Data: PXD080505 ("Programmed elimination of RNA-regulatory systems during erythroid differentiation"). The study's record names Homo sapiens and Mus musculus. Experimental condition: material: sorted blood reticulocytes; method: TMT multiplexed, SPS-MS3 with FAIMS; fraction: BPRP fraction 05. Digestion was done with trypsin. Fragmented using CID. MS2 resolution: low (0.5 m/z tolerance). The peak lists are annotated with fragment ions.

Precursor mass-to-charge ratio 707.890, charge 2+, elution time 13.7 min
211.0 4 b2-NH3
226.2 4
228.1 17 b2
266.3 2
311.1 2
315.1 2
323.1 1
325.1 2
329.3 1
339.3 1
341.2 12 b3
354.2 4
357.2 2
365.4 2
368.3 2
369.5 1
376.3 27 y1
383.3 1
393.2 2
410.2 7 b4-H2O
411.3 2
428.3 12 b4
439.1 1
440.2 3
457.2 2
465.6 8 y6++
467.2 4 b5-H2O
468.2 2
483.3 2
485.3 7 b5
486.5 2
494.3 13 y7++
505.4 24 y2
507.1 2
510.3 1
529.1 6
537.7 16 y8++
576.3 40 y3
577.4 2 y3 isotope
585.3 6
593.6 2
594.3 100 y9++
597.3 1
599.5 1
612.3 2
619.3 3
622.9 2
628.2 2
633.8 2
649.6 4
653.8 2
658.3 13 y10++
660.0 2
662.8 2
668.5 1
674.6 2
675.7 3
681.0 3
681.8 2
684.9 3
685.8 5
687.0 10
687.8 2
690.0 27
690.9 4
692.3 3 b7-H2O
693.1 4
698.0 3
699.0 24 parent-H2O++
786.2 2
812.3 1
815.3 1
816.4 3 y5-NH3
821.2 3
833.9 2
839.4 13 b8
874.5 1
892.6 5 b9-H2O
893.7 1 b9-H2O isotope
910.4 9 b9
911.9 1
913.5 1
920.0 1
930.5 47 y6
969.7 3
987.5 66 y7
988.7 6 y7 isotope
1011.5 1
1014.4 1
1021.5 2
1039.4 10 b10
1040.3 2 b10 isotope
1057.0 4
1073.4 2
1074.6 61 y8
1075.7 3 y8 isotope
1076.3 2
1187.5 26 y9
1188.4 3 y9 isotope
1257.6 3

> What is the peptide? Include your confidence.
VQLSGPQEAEK[TMT6plex] [high]

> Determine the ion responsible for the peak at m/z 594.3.
The peak at m/z 594.3 comes from y9++, that is, the last 9 residues (LSGPQEAEK), charge 2+.

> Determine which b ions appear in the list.
b2, b3, b4, b5, b8, b9 and b10.

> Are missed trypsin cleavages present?
No site was missed.

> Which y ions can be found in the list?
y1, y2, y3, y6, y7, y8, y9 and y10.